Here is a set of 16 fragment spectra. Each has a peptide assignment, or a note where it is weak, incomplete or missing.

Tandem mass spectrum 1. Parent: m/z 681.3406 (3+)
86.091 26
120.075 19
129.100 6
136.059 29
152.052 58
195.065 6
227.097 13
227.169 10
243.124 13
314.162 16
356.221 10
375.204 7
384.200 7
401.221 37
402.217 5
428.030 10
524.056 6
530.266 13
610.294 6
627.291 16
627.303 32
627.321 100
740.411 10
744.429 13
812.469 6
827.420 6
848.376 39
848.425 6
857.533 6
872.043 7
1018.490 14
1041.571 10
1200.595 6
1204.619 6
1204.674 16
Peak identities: 401.221 y3; 530.266 y4; 627.303 y5; 314.162 y5²⁺; 740.411 y6; 356.221 b3; 744.429 b7; 857.533 b8; 610.294 y5-NH3; 1200.595 y10-H3PO4; 1041.571 b10-H3PO4; 1204.619 b11-H3PO4
Candidate sequences:
1) ILELAGFLDS[+79.9663]YIPEPER - 85%
2) ILELAGFLDSY[+79.9663]IPEPER - 5%
The site of the modification is ambiguous.
Mass error: +9.3 ppm

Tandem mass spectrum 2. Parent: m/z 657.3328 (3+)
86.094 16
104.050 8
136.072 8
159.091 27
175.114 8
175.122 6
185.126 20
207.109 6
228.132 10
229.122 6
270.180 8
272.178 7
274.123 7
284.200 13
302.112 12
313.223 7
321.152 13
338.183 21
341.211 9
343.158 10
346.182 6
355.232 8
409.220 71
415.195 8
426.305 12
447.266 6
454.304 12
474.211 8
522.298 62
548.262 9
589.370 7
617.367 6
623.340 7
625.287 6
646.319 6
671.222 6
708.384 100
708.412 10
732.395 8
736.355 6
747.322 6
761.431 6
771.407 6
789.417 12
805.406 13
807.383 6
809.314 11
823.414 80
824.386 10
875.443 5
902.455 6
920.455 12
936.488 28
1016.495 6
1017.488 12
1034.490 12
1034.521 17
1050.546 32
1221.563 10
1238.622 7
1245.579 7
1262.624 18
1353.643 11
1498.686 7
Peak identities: 175.122 y1; 338.183 y2; 409.220 y3; 522.298 y4; 708.384 y5; 823.414 y6; 936.488 y7; 1050.546 y8; 1238.622 y10; 1353.643 y11; 185.126 b2; 284.200 b3; 454.304 b5; 617.367 b6; 732.395 b7; 789.417 b8; 920.455 b9; 1034.490 b10; 1262.624 b12; 321.152 y2-NH3; 346.182 y5-NH3²⁺; 805.406 y6-H2O; 1221.563 y10-NH3; 1498.686 y12-H2O; 771.407 b8-H2O; 902.455 b9-H2O; 1016.495 b10-H2O; 1017.488 b10-NH3; 1245.579 b12-NH3; 589.370 a6; 270.180 internal VGL; 302.112 internal DW; 86.094 L/I immonium; 104.050 M immonium; 159.091 W immonium
Candidate sequences:
1) LAVGLYDGMNLDWLAYR - 99%
Mass error: -0.1 ppm

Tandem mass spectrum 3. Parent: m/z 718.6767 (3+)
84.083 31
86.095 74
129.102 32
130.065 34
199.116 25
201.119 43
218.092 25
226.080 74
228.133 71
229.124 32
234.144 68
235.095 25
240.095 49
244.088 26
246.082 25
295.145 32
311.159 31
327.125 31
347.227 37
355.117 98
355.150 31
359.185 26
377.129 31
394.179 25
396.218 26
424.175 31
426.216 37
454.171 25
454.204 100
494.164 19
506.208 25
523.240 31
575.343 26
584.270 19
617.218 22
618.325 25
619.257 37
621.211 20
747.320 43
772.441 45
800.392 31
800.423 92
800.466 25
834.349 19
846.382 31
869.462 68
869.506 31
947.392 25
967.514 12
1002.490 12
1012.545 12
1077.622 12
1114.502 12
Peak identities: 234.144 y2; 347.227 y3; 575.343 y5; 228.133 b2; 619.257 b5; 747.320 b6; 846.382 b7; 129.102 y1-H2O; 869.462 y8-H3PO4; 377.129 internal NMM; 86.095 L/I immonium
Candidate sequences:
1) INMMEQVLDIPS[+79.9663]QEVISK - 90%
Mass error: -3.1 ppm

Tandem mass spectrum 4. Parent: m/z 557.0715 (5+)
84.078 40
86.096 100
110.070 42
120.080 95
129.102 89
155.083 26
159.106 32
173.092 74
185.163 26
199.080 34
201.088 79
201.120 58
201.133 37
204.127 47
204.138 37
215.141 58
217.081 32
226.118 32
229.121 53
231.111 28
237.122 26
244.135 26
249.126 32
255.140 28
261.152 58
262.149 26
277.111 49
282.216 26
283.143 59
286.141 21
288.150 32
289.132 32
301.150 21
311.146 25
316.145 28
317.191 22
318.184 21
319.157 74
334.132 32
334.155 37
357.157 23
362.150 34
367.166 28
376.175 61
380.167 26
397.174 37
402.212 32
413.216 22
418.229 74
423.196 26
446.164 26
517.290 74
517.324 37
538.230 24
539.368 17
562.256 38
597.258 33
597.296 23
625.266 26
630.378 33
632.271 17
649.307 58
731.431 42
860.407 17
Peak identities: 261.152 y2; 229.121 b2; 562.256 b5; 129.102 y1-H2O; 632.271 y5-NH3; 316.145 y5-H2O²⁺; 201.120 a2; 86.096 L/I immonium; 110.070 H immonium; 120.080 F immonium
Candidate sequences:
1) DLFEGLLVSDLDGHPAPGVAESWDNK - 60%
2) something else - 40%

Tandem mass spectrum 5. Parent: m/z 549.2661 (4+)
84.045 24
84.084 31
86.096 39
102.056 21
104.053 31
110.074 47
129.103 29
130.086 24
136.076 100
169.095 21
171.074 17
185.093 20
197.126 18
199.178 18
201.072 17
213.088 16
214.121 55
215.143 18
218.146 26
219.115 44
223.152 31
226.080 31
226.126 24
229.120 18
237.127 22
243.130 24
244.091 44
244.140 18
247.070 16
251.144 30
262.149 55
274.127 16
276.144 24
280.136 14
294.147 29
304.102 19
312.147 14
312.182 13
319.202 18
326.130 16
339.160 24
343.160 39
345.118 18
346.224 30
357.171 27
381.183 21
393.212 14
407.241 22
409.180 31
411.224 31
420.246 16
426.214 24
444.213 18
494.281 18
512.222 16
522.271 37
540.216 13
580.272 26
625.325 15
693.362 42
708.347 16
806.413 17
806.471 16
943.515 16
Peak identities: 218.146 y2; 319.202 y3; 420.246 y4; 580.272 y5; 693.362 y6; 943.515 y8; 214.121 b2; 343.160 b3; 129.103 y1-H2O; 130.086 y1-NH3; 326.130 b3-NH3; 407.241 internal GVHL; 84.045 E-H2O immonium; 86.096 L/I immonium; 102.056 E immonium; 104.053 M immonium; 110.074 H immonium; 136.076 Y immonium
Candidate sequences:
1) VNEIETYMDGVHLIC[+57.0215]TTAK - 90%
Mass error: -4.2 ppm

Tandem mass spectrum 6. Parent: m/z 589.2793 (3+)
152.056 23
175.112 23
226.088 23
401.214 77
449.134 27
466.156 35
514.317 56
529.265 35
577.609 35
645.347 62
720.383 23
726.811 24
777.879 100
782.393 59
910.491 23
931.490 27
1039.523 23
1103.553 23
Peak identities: 401.214 y3; 645.347 y5; 782.393 y6; 777.879 y13²⁺
Candidate sequences:
1) NPDSSLNQQHMLPER - 90%
Mass error: -3.0 ppm

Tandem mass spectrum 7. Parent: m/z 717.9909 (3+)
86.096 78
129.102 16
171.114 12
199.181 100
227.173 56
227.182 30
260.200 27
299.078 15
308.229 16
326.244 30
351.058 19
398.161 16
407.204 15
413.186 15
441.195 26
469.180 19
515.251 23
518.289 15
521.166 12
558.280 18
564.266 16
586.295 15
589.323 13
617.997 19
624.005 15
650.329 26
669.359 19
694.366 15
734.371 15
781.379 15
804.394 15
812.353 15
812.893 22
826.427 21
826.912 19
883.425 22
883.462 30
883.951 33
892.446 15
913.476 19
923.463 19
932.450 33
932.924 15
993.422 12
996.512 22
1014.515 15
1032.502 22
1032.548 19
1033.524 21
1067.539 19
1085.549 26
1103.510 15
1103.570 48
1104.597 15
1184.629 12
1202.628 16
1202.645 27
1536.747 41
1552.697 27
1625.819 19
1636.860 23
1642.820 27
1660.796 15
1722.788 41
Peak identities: 260.200 y2; 518.289 y4; 589.323 y5; 892.446 y8; 227.173 b2; 326.244 b3; 129.102 y1-H2O; 308.229 b3-H2O; 199.181 a2; 86.096 L/I immonium
Candidate sequences:
1) IIVAC[+57.0215]GGAVAT[+79.9663]S[+79.9663]TMAAEEIK - 80%
2) IIVAC[+57.0215]GGAVAT[+79.9663]ST[+79.9663]MAAEEIK - 5%
3) something else - 15%
The site of the modification is ambiguous.

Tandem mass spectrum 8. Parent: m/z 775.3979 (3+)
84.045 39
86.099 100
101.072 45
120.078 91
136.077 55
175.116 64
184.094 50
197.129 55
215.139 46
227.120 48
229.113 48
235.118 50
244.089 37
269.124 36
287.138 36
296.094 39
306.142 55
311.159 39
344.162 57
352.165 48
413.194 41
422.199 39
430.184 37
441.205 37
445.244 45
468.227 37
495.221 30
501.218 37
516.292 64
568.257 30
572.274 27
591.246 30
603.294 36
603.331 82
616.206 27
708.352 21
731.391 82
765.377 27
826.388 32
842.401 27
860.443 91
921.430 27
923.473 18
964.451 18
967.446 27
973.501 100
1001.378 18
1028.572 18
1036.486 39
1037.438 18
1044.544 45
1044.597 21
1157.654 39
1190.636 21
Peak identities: 175.116 y1; 445.244 y4; 516.292 y5; 603.331 y6; 731.391 y7; 973.501 y9; 1044.544 y10; 306.142 b3; 967.446 b9; 842.401 y8-H2O; 422.199 y8-NH3²⁺; 1036.486 b10-H2O; 1037.438 b10-NH3; 244.089 internal DQ; 84.045 E-H2O immonium; 86.099 L/I immonium; 101.072 Q immonium; 120.078 F immonium; 136.077 Y immonium
Candidate sequences:
1) TGFAYADQISLLALEQSAQAAR - 90%
Mass error: -3.8 ppm

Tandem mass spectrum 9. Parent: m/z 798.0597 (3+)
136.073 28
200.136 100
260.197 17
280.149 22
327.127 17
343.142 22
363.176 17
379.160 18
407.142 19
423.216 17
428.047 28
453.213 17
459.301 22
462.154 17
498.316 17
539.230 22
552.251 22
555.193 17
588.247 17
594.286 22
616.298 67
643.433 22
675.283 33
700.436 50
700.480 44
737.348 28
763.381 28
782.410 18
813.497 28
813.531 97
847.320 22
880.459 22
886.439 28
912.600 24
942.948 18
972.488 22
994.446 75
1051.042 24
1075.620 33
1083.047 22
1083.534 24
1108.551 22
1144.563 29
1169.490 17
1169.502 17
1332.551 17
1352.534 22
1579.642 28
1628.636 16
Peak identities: 260.197 y2; 459.301 y4; 700.436 y7; 813.531 y8; 912.600 y9; 675.283 b11²⁺; 1579.642 b13; 200.136 a2; 136.073 Y immonium
Candidate sequences:
1) NIC[+57.0215]M[+15.9949]VYAHNDDMVIGAIQAIK - 70%
2) NIC[+57.0215]MVYAHNDDM[+15.9949]VIGAIQAIK - 20%
The site of the modification is ambiguous.

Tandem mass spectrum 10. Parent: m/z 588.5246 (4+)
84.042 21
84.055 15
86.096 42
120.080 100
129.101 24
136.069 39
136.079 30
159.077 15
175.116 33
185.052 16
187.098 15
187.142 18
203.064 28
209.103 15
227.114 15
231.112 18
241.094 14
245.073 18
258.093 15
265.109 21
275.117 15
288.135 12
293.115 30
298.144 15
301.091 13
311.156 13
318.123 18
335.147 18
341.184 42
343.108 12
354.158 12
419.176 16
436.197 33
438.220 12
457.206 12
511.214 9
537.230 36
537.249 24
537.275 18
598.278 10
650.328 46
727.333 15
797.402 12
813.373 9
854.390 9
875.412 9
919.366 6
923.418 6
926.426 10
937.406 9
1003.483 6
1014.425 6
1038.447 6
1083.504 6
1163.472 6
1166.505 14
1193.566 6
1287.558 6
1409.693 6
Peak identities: 175.116 y1; 335.147 y2; 436.197 y3; 537.249 y4; 650.328 y5; 797.402 y6; 926.426 y7; 293.115 b2; 318.123 y2-NH3; 419.176 y3-NH3; 919.366 b8-NH3; 1166.505 b10-H2O; 86.096 L/I immonium; 120.080 F immonium
Candidate sequences:
1) YEAAKDEEFTLQEFLTTC[+57.0215]R - 90%
Mass error: -4.0 ppm

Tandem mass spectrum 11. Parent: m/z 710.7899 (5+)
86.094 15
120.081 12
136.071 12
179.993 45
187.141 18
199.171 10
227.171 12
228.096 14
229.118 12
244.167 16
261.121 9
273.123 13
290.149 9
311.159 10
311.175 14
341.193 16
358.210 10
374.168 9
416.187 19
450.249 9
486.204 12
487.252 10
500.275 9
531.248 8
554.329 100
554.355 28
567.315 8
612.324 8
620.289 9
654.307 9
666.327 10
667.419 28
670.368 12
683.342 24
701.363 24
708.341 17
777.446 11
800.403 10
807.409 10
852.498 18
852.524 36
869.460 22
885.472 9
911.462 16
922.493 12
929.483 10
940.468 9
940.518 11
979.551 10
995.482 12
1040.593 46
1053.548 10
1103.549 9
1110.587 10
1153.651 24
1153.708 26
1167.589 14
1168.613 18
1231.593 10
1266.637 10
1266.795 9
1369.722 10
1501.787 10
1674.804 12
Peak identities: 244.167 y2; 358.210 y3; 554.329 y5; 667.419 y6; 852.498 y8; 1040.593 y10; 1153.651 y11; 940.468 b10; 1053.548 b11; 1110.587 b12; 922.493 y9-NH3; 683.342 b7-H2O; 187.141 a2; 273.123 internal SGQ; 311.175 internal PVN; 374.168 internal TSGQ; 86.094 L/I immonium
Candidate sequences:
1) TIATENAPAAIGPYVQGVDLGNMIITSGQIPVNPK - 90%
Mass error: +16.4 ppm

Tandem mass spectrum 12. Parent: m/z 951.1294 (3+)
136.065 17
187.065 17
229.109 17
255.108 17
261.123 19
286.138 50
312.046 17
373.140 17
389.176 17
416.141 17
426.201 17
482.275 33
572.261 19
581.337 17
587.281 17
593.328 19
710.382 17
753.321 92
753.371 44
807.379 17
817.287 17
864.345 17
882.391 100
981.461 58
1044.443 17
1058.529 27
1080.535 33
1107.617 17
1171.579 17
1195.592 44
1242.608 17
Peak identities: 753.321 y6; 882.391 y7; 981.461 y8; 1080.535 y9; 286.138 b3; 1171.579 b12; 581.337 b6-H2O; 710.382 b7-H2O; 373.140 internal QDE
Candidate sequences:
1) EGVITVEDGTGLQDELDVVEGMQFDR - 60%
2) something else - 40%

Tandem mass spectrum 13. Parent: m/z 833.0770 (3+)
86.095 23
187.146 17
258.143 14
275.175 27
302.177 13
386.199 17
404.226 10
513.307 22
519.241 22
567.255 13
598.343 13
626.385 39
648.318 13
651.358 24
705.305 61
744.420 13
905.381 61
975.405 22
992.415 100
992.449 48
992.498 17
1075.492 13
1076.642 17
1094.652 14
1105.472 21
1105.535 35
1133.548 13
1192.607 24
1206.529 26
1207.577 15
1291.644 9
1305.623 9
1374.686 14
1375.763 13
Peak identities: 275.175 y2; 519.241 y4; 705.305 y6; 905.381 y8; 992.415 y9; 1206.529 y11; 1305.623 y12; 513.307 b5; 626.385 b6; 1192.607 b11; 1291.644 b12; 258.143 y2-NH3; 386.199 y3-H2O; 975.405 y9-NH3; 1374.686 b13-H2O; 86.095 L/I immonium
Candidate sequences:
1) LQTLGLTQGT[+79.9663]VVTISAEGEDEQK - 55%
2) LQTLGLT[+79.9663]QGTVVTISAEGEDEQK - 35%
3) something else - 10%
The site of the modification is ambiguous.

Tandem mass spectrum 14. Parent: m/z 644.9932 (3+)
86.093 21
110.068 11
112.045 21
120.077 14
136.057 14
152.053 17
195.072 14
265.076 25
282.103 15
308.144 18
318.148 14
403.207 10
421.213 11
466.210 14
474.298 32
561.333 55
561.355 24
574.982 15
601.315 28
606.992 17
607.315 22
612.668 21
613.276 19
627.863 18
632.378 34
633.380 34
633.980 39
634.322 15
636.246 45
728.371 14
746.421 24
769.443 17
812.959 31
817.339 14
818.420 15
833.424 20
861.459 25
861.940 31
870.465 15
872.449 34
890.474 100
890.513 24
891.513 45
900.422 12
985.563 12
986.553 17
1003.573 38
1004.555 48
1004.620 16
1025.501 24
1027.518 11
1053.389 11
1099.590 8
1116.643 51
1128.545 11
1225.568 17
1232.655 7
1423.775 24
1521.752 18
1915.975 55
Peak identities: 474.298 y4; 561.333 y5; 632.378 y6; 746.421 y7; 890.474 y9; 1003.573 y10; 1116.643 y11; 817.339 b7; 872.449 y9-H2O; 985.563 y10-H2O; 1423.775 y14-H2O; 1025.501 b9-H2O
Candidate sequences:
1) NPS[+79.9663]ISTHLLGSNASSVIR - 45%
2) NPSIS[+79.9663]THLLGSNASSVIR - 40%
3) something else - 15%
The site of the modification is ambiguous.

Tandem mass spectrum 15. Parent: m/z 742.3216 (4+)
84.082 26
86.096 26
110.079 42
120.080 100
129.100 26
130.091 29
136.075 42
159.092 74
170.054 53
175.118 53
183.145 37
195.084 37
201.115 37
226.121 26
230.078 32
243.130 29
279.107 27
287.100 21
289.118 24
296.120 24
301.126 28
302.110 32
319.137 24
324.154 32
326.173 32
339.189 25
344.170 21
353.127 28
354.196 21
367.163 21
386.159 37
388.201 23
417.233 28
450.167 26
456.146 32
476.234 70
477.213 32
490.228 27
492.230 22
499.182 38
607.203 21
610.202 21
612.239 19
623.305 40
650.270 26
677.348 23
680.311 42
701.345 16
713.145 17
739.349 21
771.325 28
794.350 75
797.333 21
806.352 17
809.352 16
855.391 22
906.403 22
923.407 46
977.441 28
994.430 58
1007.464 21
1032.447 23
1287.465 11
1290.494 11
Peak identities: 175.118 y1; 476.234 y3; 623.305 y4; 680.311 y5; 794.350 y6; 923.407 y7; 994.430 y8; 771.325 y13²⁺; 1032.447 y18²⁺; 301.126 b2; 806.352 b7; 456.146 b4-NH3; 287.100 internal NDG; 86.096 L/I immonium; 120.080 F immonium; 159.092 W immonium
Candidate sequences:
1) WNDGVSFPIQSGHGC[+57.0215]LGC[+57.0215]AENGFWDR - 90%
Mass error: -2.9 ppm

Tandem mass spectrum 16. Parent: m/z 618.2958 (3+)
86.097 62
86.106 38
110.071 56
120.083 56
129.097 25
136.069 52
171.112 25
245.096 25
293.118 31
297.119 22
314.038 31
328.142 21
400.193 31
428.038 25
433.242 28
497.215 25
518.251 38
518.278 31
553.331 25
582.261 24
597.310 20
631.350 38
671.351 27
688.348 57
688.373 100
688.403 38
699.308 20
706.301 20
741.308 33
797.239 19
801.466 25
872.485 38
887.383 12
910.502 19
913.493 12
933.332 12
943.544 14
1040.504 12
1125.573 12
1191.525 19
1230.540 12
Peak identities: 518.278 y4; 631.350 y5; 688.373 y6; 801.466 y7; 872.485 y8; 943.544 y9; 400.193 y3-NH3; 671.351 y6-NH3; 86.097 L/I immonium
Candidate sequences:
1) ADIS[+79.9663]SDQIAAIGITNQR - 55%
2) ADISS[+79.9663]DQIAAIGITNQR - 35%
The site of the modification is ambiguous.

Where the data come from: The biological material was derived from Escherichia coli. Digestion protease: trypsin. The mass spectrometer used for acquisition was TripleTOF 5600.